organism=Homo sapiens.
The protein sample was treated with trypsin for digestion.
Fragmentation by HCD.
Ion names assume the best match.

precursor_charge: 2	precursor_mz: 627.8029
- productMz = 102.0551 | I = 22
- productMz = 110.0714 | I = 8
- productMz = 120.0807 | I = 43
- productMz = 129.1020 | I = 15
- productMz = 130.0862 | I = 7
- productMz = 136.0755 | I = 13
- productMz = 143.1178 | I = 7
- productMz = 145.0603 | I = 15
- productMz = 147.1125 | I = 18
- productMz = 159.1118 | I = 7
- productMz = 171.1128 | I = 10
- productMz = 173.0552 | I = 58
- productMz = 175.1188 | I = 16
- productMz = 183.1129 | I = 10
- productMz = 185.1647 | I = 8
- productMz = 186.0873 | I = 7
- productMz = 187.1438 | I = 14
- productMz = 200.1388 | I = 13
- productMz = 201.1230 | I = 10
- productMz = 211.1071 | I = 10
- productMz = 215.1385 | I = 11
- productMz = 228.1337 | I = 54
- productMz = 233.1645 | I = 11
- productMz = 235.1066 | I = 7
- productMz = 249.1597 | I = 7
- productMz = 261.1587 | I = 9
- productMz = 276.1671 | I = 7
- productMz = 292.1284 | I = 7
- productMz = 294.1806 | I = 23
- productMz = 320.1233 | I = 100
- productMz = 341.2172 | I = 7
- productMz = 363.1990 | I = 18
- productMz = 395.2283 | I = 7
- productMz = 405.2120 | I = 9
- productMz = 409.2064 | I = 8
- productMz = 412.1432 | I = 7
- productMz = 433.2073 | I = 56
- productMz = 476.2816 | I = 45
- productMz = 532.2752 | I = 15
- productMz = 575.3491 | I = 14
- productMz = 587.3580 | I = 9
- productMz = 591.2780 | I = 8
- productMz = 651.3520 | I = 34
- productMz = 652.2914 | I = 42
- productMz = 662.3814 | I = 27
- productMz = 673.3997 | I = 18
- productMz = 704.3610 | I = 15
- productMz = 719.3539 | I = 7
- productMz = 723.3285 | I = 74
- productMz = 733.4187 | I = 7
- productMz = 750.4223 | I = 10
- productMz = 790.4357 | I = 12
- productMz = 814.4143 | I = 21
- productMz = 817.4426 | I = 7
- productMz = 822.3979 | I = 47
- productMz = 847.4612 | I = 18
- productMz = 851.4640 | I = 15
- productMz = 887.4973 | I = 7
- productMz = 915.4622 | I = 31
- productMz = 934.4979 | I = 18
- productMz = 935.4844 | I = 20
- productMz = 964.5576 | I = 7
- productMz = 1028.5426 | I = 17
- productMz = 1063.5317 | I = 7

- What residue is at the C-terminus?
  K = lysine.

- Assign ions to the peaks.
  147.1125 -> y1, 294.1806 -> y2, 409.2064 -> y3, 652.2914 -> y6, 723.3285 -> y7, 822.3979 -> y8, 935.4844 -> y9, 173.0552 -> b1, 320.1233 -> b2, 433.2073 -> b3, 532.2752 -> b4, 129.1020 -> y1-H2O, 130.0862 -> y1-NH3, 145.0603 -> a1, 292.1284 -> a2, 405.2120 -> a3, 143.1178 -> internal VA-CO, 171.1128 -> internal VA, 186.0873 -> internal AGG, 228.1337 -> internal VAG, 233.1645 -> internal FL-CO, 261.1587 -> internal FL, 341.2172 -> internal LVAG, 102.0551 -> Imm-E, 120.0807 -> Imm-F

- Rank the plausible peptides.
  [Carbamyl]-EFLVAGGEDFK (prob. 99%)

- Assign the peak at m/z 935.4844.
  m/z 935.4844 is y9: the last 9 residues (LVAGGEDFK), charge 1+.

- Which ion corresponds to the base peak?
  m/z 320.1233 = b2; the first 2 residues (EF), charge 1+.

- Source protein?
  Serine-threonine kinase receptor-associated protein (STRAP, Q9Y3F4), residues 236 to 246.